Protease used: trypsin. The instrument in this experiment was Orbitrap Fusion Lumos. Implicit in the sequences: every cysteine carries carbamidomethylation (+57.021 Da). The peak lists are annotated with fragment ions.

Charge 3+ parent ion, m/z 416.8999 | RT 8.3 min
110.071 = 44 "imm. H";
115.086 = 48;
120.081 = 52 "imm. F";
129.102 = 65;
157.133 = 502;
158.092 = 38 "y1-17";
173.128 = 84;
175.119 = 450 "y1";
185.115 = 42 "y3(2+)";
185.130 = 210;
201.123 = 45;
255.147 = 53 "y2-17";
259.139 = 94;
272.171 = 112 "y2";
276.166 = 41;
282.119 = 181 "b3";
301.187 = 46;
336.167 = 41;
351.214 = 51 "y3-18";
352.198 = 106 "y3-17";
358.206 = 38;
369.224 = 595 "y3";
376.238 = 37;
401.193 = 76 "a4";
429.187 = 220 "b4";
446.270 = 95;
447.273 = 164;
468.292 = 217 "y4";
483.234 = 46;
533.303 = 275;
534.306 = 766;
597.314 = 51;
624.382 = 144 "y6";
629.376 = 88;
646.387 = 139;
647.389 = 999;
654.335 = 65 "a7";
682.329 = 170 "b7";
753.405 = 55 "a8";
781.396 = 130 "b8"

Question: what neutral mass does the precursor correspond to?
Taking the proton mass 1.00728 off the m/z and then multiplying by 3 gives 1247.678 Da.

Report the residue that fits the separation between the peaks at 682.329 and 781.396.
That is a gap of 99.067, so it matches valine (V) (residue mass 99.068).

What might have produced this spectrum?
  GSHFPVGVVPPR (confident, 99%)